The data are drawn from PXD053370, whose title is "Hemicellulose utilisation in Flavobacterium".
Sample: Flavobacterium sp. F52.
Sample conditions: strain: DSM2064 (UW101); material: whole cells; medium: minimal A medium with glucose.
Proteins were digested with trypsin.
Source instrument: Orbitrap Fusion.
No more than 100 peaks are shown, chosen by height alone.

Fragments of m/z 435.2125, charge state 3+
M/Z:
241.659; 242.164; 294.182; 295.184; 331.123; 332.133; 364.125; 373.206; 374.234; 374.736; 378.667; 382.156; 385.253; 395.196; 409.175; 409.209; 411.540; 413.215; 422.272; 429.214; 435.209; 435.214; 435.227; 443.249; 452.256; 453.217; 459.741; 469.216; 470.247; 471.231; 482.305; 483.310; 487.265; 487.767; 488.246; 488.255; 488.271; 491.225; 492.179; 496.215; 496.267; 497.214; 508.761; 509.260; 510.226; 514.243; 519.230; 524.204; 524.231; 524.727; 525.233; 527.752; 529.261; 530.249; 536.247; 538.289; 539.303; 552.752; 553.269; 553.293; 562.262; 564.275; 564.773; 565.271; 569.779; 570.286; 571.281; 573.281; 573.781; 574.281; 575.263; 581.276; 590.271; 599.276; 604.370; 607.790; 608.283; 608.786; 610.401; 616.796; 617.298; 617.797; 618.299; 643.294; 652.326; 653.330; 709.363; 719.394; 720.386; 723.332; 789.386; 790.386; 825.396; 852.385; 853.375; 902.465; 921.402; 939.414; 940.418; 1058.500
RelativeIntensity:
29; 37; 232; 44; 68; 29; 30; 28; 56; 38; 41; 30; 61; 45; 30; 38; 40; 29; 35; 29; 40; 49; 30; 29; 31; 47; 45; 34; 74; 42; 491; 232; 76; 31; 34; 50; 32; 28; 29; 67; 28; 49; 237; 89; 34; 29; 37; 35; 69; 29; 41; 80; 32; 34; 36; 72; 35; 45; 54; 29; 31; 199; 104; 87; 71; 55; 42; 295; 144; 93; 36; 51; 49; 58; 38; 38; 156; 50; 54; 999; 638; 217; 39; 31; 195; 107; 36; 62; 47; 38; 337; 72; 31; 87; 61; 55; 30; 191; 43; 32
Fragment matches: 294.18 y2, 295.18 y2 M+1, 331.12 int SEN, 395.20 y6++, 409.21 y3, 429.21 prec-H2O+++, 435.21 prec+++, 496.22 int HKDD, 508.76 y8++, 509.26 y8++ M+1, 524.23 y4, 525.23 y4 M+1, 564.28 y9-H2O++, 564.77 y9-H2O++ M+1, 565.27 y9-H2O++ M+2, 573.28 y9++, 573.78 y9++ M+1, 574.28 y9++ M+2, 607.79 y10-H2O++, 608.28 y10-NH3++, 608.79 y10-NH3++ M+1, 616.80 y10++, 617.30 y10++ M+1, 617.80 y10++ M+2, 618.30 y10++ M+3, 652.33 y5, 653.33 y5 M+1, 789.39 y6, 790.39 y6 M+1, 902.47 y7
First choice: ASENLHKDDFK (99%)
Modifications: none
Molecular formula: C56H86N16O20
Calculated monoisotopic mass: 1302.6204 Da
Error: -3.6 ppm
Bond coverage: 9 of 10
Measured neutral mass: 1302.616 Da
Order not shown by the fragments: F10-K11